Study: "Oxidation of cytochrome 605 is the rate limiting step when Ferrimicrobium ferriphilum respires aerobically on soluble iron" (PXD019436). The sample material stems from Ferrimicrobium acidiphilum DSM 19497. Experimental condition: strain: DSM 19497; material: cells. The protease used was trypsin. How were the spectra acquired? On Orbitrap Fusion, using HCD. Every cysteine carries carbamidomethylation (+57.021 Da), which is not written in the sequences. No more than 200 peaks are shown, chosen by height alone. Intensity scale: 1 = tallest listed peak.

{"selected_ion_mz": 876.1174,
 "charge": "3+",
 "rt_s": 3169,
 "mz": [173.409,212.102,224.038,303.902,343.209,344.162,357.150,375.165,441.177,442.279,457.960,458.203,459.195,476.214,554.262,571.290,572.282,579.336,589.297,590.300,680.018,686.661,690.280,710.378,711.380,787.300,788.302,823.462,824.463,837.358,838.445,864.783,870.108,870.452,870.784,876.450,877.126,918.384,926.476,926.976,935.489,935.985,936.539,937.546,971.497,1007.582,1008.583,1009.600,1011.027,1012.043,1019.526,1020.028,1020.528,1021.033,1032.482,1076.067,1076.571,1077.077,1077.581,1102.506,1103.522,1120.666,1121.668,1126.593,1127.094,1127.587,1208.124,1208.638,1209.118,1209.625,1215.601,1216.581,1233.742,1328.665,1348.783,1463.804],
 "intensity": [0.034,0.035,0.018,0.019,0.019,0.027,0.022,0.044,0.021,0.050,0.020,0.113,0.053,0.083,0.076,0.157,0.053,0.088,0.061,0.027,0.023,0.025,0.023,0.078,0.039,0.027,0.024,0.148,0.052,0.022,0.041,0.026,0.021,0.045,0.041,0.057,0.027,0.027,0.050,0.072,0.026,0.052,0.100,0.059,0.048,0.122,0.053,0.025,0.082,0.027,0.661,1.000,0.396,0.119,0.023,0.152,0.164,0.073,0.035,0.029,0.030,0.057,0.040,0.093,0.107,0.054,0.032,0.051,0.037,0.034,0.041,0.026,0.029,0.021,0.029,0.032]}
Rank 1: NPYTLPATW[Trp->Kynurenin]DDDLLAILMHVRPA (good)
Formula: C119H184N30O35S
Calculated mass: 2625.3261 Da
Matched intensity: 79%
Backbone bonds with an ion: 16 of 22
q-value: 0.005
Protein: Oligopeptide-binding protein AppA (appA2, A0A0D8FSY8)
Location: 542-564
Observed mass: 2625.330 Da
Residues whose order the peaks leave open: N1-P2, P6-A7, T8-D10, R21-A23
Fragment annotation:
y3: 343.209
y4: 442.279
y5: 579.336
y6: 710.378
y7: 823.462
y8: 936.539
y9: 1007.582
y10: 1120.666
y11: 1233.742
y12: 1348.783
y13: 1463.804
y16(2+): 935.489
y18(2+): 1019.526
y19(2+): 1076.067
y20(2+): 1126.593
y21(2+): 1208.124
b2: 212.102
b3: 375.165
b4: 476.214
b5: 589.297
y16-H2O(2+): 926.476
y16-NH3(2+): 926.976
b4-H2O: 458.203
b5-H2O: 571.290
p-H2O(3+): 870.108
b5 iso1: 590.300
y6 iso1: 711.380
y7 iso1: 824.463
y16(2+) iso1: 935.985
y8 iso1: 937.546
y9 iso1: 1008.583
y18(2+) iso1: 1020.028
y18(2+) iso2: 1020.528
y18(2+) iso3: 1021.033
y19(2+) iso1: 1076.571
y19(2+) iso2: 1077.077
y19(2+) iso3: 1077.581
y10 iso1: 1121.668
y20(2+) iso1: 1127.094
y20(2+) iso2: 1127.587